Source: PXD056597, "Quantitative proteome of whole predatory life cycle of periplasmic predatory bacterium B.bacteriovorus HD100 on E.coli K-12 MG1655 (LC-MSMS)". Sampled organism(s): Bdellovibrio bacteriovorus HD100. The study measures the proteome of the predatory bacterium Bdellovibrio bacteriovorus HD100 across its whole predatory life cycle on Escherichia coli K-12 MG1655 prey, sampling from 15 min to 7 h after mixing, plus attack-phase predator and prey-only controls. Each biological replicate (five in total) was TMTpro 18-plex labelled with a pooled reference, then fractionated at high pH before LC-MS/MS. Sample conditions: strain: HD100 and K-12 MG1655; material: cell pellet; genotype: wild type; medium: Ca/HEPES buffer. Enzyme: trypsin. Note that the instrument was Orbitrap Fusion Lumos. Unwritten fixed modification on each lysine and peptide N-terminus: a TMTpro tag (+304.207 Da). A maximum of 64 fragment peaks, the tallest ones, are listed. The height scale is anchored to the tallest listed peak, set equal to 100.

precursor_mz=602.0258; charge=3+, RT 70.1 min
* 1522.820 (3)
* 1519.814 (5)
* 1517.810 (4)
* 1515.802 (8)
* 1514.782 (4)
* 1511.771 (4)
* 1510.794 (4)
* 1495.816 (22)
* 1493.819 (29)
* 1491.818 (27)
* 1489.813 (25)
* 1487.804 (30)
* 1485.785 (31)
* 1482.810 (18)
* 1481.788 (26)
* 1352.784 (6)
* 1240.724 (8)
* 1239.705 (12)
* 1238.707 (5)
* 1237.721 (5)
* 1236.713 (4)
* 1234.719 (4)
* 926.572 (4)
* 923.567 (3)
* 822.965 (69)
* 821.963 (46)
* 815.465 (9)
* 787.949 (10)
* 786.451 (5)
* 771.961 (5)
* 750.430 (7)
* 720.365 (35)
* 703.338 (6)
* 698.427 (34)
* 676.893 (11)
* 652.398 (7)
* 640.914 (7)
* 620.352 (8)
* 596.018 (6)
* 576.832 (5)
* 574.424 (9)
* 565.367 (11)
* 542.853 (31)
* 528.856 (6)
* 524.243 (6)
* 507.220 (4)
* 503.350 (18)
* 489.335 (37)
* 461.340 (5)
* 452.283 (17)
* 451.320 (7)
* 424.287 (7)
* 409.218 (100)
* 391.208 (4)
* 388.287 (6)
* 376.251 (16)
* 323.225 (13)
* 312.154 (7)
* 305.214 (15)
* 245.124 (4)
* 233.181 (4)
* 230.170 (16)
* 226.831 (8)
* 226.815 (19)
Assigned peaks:
m/z 409.218: y3 +FSR
m/z 524.243: y4 +D
m/z 720.365: y6 +PV
m/z 576.832: y7(2+) +K
m/z 1239.705: y8 +S
m/z 620.352: y8(2+)
m/z 1352.784: y9 +L
m/z 676.893: y9(2+)
m/z 452.283: b1 +F
m/z 565.367: b2 +L
m/z 652.398: b3 +S
m/z 542.853: b4(2+) +K
m/z 640.914: b6(2+) +PV
m/z 698.427: b7(2+) +D
m/z 771.961: b8(2+) +F
m/z 245.124: y2-17
m/z 391.208: y3-18
m/z 507.220: y4-17
m/z 703.338: y6-17
m/z 424.287: a1
m/z 596.018: p-18(3+)
m/z 312.154: int(PVD)
m/z 305.214: intact tag
Top hit: FLSKPVDFSR (very high, 99%)
PTMs: only the fixed ones
Precursor mass error: +0.9 ppm
Matched intensity: 37%
Protein's organism: Bdellovibrio bacteriovorus
Neutral mass: 1803.056 Da
Residues whose order the peaks leave open: P5-V6, S9-R10